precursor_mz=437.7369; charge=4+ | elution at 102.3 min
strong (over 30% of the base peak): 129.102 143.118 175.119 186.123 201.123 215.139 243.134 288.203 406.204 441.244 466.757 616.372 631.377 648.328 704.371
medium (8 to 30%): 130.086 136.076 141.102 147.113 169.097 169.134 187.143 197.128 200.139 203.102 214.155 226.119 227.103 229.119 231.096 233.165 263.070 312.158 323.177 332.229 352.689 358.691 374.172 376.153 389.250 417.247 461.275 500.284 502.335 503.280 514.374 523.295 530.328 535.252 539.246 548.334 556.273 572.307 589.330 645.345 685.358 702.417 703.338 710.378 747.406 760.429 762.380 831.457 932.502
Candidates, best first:
#1 SNKPEFITEIQEK[Carbamidomethyl]K, probability 0.90
Modified residues: carbamidomethylation on K13 | Formula: C77H126N20O26 | Mass error: +1.9 ppm | Matched intensity: 22%
Peak assignments:
ion	m/z
y1	147.113
y2	332.229
y3	461.275
y4	589.330
y5	702.417
y6	831.457
y7	932.502
y7 2+	466.757
y8 2+	523.295
y10 3+	441.244
b5	556.273
b6	703.338
y1-H2O	129.102
y1-NH3	130.086
y4-NH3	572.307
b5-NH3	539.246

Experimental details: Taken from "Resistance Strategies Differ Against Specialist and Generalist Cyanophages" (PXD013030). Sample details: organism: Synechococcus; treatment: cyanophage infection. Protein cleavage by trypsin. Instrument: Q Exactive (fragmentation by HCD).